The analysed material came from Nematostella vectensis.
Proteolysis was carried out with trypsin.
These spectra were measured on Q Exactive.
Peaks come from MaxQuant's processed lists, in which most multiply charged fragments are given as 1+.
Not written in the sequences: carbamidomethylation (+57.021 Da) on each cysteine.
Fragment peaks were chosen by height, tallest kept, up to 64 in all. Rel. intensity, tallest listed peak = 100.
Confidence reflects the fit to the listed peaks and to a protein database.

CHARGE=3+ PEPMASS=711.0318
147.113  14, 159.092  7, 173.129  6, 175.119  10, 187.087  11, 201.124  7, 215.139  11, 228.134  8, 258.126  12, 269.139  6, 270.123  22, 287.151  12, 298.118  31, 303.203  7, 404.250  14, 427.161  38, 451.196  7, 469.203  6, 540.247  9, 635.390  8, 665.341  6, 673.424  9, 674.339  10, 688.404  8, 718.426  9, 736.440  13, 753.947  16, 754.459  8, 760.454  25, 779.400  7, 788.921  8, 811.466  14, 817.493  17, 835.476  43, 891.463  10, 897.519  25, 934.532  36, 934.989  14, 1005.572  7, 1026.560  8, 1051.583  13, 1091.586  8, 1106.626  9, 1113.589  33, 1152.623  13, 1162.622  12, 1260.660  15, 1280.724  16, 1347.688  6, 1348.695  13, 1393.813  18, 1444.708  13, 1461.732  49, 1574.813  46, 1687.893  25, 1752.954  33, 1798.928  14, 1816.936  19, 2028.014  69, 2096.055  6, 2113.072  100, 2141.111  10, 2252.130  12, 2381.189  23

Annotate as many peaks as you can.
| m/z | ion |
|---|---|
| 147.113 | y1+ |
| 159.092 | immonium W |
| 287.151 | a2+ |
| 298.118 | b2-NH3+ |
| 303.203 | y3+ |
| 404.250 | y4+ |
| 427.161 | b3-NH3+ |
| 540.247 | b4-NH3+ |
| 665.341 | y13-H2O++ |
| 673.424 | y7+ |
| 760.454 | y8+ |
| 779.400 | y15-NH3++ |
| 897.519 | y9+ |
| 1026.560 | y10+ |
| 1113.589 | y11+ |
| 1260.660 | y12+ |
| 1347.688 | y13+ |
| 1444.708 | y14-NH3+ |
| 1461.732 | y14+ |
| 1574.813 | y15+ |
| 1687.893 | y16+ |
| 1798.928 | y17-H2O+ |
| 1816.936 | y17+ |

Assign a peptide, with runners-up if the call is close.
QWELLNSFSEHSGLVTGVK, 98%

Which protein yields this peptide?
Pre-mRNA-processing factor 19 (NEMVEDRAFT_v1g199033, A7RLW2), residues 468 to 486.